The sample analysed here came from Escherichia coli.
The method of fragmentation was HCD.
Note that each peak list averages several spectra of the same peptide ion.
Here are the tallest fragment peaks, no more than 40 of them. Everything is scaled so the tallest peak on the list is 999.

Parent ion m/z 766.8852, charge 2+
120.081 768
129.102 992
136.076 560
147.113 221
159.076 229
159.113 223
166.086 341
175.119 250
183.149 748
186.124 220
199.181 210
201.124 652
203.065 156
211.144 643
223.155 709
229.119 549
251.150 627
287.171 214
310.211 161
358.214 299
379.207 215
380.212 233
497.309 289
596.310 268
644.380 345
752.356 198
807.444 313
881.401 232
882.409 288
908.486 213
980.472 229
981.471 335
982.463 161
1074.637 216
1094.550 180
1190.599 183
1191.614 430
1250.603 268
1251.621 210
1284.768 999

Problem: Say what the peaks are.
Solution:
- 166.09: y1
- 159.08: b2
- 287.17: b3
- 497.31: b5
- 644.38: b6
- 807.44: b7
- 908.49: b8
- 1250.60: b12-H2O
- 358.21: PIF internal
- 120.08: imm(F)
- 136.08: imm(Y)
- 1251.62: b12-H2O iso1

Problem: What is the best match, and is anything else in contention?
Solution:
  TGKPIFYTSADSVF	99%

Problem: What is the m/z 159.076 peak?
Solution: Peak at m/z 159.076, assigned b2: the first 2 residues (TG), charge 1+.

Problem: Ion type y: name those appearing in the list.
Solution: y1.

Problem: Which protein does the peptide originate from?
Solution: Phosphopentomutase (deoB, P0A6K6), residues 163 to 176.